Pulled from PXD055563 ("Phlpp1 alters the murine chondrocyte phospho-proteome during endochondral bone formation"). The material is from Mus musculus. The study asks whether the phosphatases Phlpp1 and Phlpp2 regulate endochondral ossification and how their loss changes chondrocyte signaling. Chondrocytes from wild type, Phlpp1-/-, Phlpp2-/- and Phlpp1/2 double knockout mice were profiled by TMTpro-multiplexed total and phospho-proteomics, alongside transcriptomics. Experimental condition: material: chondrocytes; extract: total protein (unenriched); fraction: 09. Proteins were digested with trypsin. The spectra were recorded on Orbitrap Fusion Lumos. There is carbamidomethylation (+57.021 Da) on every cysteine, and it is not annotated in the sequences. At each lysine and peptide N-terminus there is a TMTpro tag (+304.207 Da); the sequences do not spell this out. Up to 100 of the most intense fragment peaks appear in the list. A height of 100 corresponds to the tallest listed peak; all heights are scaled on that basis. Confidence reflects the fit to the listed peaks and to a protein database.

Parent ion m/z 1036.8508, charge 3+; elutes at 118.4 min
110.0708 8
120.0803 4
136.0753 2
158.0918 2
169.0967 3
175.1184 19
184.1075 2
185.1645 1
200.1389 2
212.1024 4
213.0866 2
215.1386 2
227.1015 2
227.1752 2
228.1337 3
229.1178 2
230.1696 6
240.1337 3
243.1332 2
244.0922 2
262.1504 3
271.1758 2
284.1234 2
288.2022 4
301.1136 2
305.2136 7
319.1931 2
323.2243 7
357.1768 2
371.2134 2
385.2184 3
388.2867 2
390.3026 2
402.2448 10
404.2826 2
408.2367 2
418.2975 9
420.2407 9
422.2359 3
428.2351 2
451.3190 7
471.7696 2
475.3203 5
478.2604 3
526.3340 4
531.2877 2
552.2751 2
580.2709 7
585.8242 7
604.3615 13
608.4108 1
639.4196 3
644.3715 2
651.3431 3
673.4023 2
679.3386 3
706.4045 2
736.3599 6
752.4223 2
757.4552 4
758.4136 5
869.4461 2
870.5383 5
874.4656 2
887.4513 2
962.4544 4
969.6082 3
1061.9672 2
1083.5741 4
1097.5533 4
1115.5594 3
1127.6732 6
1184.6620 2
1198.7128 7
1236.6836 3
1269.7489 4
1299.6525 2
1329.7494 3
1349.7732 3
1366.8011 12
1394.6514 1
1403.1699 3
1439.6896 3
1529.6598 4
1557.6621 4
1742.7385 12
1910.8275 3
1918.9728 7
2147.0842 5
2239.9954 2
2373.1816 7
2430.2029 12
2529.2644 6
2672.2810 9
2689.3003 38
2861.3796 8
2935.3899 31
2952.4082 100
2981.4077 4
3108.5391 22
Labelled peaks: 175.1184 = y1 +R, 288.2022 = y2 +L, 402.2448 = y3 +N, 531.2877 = y4 +E, 644.3715 = y5 +L, 757.4552 = y6 +L, 870.5383 = y7 +I, 969.6082 = y8 +V, 1127.6732 = y10 +GT, 1198.7128 = y11 +A, 1269.7489 = y12 +A, 1366.8011 = y13 +P, 2147.0842 = y20, 2373.1816 = y22 +PE, 2430.2029 = y23 +G, 2529.2644 = y24 +V, 2689.3003 = y25 +C, 420.2407 = b1 +D, 580.2709 = b2 +C, 679.3386 = b3 +V, 736.3599 = b4 +G, 962.4544 = b6 +PE, 1557.6621 = b11, 1742.7385 = b13 +AN, 1910.8275 = b15 +PA, 158.0918 = y1-NH3, 271.1758 = y2-NH3, 385.2184 = y3-NH3, 1349.7732 = y13-NH3, 2672.2810 = y25-NH3, 552.2751 = a2, 651.3431 = a3, 1529.6598 = a11, 3108.5391 = precursor, 240.1337 = internal PAA, 284.1234 = internal GPE, 357.1768 = internal LEN, 305.2136 = cleaved tag
Rank 1: DCVGPEVENACANPAAGTVILLENLR + a sodium ion in place of a proton (+21.982 Da) (site open)
Confidence in the match: highly likely, 90%
Protein: Phosphoglycerate kinase 1 (Pgk1, P09411)
Position in protein: 98-123
Protein's organism: Mus musculus